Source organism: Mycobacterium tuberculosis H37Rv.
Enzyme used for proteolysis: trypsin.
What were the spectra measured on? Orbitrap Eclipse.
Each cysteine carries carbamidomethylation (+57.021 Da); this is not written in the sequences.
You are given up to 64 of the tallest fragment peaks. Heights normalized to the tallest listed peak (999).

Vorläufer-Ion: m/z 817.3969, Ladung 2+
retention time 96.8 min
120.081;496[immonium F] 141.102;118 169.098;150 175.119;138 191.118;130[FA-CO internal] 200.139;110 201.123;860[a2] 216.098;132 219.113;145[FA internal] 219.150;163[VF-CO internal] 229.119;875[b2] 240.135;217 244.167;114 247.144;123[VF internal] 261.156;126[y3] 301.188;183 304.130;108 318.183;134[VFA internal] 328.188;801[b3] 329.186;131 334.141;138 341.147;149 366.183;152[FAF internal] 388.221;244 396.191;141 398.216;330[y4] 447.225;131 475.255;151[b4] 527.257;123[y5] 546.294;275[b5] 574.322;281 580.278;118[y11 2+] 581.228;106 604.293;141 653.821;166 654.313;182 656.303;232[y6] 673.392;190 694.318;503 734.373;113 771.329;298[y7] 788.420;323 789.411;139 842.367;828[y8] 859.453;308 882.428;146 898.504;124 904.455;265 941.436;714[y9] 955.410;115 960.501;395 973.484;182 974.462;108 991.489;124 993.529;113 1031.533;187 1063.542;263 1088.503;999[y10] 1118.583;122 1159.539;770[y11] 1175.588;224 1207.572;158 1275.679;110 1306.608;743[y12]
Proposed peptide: DLVFAFVADEEHGGK
Estimated confidence: 99%
Calculated monoisotopic mass: 1632.7784 Da; Explained intensity: 57%; Cleavages seen: 11 of 14; Protein match: Conserved protein (dapE2, L7N684); Residues: 146-160; Protein's organism: Mycobacterium tuberculosis
Apparently also in the isolation window: AAEHGDLPLSFSVTNIQPAAAGSATADVSVSGPK/4 at m/z 817.17, with y2 244.167, y3 301.188, y4 388.221, y6 574.322, y7 673.392, b7 694.318, y8 788.420, y9 859.453, b9 904.455, y10 960.501, b10 991.489, y11 1031.533, y13 1175.588